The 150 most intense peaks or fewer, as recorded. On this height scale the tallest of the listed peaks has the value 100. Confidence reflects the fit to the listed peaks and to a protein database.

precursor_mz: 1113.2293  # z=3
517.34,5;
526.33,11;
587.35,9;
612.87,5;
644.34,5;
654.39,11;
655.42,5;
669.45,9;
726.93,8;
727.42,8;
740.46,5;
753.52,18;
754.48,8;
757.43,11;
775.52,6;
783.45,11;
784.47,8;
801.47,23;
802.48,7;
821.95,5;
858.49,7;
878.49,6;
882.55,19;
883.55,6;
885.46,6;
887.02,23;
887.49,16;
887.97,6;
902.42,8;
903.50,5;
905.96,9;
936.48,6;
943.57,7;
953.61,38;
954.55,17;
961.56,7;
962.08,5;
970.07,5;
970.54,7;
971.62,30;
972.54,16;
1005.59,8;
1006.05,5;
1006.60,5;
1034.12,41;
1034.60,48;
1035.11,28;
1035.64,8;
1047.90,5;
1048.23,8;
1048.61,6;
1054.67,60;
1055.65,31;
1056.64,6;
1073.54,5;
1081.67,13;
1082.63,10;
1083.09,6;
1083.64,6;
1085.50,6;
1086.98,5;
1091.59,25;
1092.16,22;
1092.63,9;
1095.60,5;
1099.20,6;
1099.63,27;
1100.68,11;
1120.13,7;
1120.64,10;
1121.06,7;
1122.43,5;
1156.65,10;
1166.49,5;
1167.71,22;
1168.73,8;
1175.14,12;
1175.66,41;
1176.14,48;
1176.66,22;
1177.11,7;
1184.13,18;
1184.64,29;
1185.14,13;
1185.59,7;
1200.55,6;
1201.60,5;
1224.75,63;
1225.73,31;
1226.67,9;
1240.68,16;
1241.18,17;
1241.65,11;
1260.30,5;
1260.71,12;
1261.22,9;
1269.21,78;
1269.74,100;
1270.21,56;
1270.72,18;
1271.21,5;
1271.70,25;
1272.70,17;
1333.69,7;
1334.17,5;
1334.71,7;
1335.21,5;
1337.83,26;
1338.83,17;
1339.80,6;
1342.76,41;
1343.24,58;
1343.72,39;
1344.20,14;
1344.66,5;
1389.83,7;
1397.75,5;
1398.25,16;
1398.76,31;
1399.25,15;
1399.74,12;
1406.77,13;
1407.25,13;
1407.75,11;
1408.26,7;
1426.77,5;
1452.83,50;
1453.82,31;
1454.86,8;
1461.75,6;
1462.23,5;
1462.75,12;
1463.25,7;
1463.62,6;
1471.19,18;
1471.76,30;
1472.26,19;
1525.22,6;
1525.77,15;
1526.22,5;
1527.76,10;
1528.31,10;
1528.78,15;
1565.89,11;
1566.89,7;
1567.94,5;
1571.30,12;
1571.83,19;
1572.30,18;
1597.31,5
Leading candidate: PVSIEQFGLQGDGAQNMIDLGITAEHVVEAAK
Est. probability: 99%
Competing matches: nothing close
Mods: none
Molecular formula: C145H233N39O49S
Theoretical neutral mass: 3336.6660 Da
Protein match: Transketolase (Blon_1096, B7GQV6)
Annotated peaks: {"517.34": "y5+", "753.52": "y7+", "882.55": "y8+", "953.61": "y9+", "1054.67": "y10+", "1167.71": "y11+", "1224.75": "y12+", "1337.83": "y13+", "669.45": "y13++", "1452.83": "y14+", "1565.89": "y15+", "905.96": "y17++", "970.07": "y18++", "1005.59": "y19++", "1034.12": "y20++", "1091.59": "y21++", "1120.13": "y22++", "1240.68": "y24++", "1269.21": "y25++", "1342.76": "y26++", "1406.77": "y27++", "1571.30": "y30++", "526.33": "b5+", "654.39": "b6+", "801.47": "b7+", "858.49": "b8+", "971.62": "b9+", "1099.63": "b10+", "1156.65": "b11+", "1271.70": "b12+", "887.02": "b17++", "1081.67": "b10-H2O+", "783.45": "b7-H2O+ or y15++", "1184.13": "y23++ or b23-H2O++", "1527.76": "b15+ or y29++", "655.42": "b6+ isotope", "754.48": "y7+ isotope", "802.48": "b7+ isotope", "883.55": "y8+ isotope", "972.54": "b9+ isotope", "1055.65": "y10+ isotope", "1100.68": "b10+ isotope", "1168.73": "y11+ isotope", "1225.73": "y12+ isotope", "1272.70": "b12+ isotope", "1338.83": "y13+ isotope", "1453.82": "y14+ isotope", "1566.89": "y15+ isotope"}

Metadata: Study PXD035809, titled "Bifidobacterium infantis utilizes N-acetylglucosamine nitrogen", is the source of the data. The study covers Bifidobacterium longum subsp. infantis and Bifidobacterium longum subsp. infantis ATCC 15697 = JCM 1222 = DSM 20088. Sample conditions: strain: ATCC 15697 (UMA 272); material: cells; medium: modified MRS with L-cysteine 0.03% only; time: mid-exponential phase. enzyme=trypsin. MS used: Orbitrap Fusion. Fragments were measured at unit resolution, so match them within 0.5 m/z.